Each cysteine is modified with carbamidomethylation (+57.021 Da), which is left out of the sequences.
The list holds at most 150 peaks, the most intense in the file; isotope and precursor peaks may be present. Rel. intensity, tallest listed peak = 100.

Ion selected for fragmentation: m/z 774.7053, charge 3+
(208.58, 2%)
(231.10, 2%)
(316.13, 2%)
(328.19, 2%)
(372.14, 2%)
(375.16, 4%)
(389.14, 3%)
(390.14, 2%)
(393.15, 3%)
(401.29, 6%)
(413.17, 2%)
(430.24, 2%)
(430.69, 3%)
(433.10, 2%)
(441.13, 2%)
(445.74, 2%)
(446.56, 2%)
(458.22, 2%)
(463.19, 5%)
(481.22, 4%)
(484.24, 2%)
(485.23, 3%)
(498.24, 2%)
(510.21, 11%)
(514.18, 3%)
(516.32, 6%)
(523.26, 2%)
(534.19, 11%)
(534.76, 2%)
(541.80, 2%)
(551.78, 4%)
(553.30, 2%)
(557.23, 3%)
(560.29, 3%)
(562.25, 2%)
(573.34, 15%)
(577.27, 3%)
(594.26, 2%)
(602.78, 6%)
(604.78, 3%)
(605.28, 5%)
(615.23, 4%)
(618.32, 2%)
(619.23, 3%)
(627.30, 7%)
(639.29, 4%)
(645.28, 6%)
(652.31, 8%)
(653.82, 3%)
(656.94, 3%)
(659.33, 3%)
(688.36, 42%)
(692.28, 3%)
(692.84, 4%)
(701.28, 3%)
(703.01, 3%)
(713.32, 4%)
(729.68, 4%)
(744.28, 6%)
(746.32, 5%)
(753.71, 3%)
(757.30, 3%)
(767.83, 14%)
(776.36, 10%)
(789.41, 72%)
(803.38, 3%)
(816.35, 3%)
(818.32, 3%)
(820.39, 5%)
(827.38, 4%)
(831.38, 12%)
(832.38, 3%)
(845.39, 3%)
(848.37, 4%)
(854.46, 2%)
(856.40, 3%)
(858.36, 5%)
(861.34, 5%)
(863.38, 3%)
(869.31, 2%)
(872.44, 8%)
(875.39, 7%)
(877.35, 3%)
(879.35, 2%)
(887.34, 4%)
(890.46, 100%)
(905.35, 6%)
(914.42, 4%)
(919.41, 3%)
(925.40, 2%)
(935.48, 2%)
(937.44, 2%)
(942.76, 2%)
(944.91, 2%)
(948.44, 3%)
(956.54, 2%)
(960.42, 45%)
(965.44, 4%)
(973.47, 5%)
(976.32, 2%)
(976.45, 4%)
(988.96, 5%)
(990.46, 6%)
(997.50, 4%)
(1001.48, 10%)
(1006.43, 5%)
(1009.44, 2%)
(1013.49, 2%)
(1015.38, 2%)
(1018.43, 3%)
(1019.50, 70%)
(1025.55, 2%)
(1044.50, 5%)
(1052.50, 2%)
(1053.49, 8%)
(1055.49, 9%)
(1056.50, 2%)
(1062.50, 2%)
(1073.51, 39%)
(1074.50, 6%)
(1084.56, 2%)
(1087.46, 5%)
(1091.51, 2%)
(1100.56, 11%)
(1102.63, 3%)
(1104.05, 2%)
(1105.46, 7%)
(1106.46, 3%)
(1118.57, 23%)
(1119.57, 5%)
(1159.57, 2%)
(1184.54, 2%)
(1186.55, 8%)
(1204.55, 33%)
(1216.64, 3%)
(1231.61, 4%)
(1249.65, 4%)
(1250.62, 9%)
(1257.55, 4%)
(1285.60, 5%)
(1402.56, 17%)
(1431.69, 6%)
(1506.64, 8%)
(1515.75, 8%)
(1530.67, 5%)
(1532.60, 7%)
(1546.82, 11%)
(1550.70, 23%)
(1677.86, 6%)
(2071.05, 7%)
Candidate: VVETSEGEQ[Deamidated]LMVETTDGDIIR (99%)
Calculated monoisotopic mass: 2321.0944 Da
Precursor mass error: -0.2 ppm
Bond coverage: 13 of 20
From protein: EF-hand domain-containing protein (L914_07980, W2GYU6)
Protein positions: 328-348
Precursor neutral mass: 2321.094 Da
Order not fixed by the main ion series: T4-E8, I19-R21
Assignments: 231.10 -> ET internal, 328.19 -> b3, 401.29 -> y3, 445.74 -> y8++, 516.32 -> y4, 573.34 -> y5, 627.30 -> b6-H2O, 688.36 -> y6, 789.41 -> y7, 803.38 -> a8, 831.38 -> b8, 832.38 -> b8 iso1, 872.44 -> y8-H2O, 890.46 -> y8, 960.42 -> b9, 988.96 -> y18-H2O++, 1001.48 -> y9-H2O, 1019.50 -> y9, 1053.49 -> y19-H2O++, 1055.49 -> b10-H2O, 1056.50 -> b10-H2O iso1, 1062.50 -> y19++, 1073.51 -> b10, 1074.50 -> b10 iso1, 1100.56 -> y10-H2O, 1118.57 -> y10, 1119.57 -> y10 iso1, 1186.55 -> b11-H2O, 1204.55 -> b11, 1231.61 -> y11-H2O, 1285.60 -> b12-H2O

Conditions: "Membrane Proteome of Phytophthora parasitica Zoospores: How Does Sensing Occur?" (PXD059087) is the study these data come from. This one is from Phytophthora nicotianae. For digestion, trypsin was used. Source instrument: timsTOF Pro.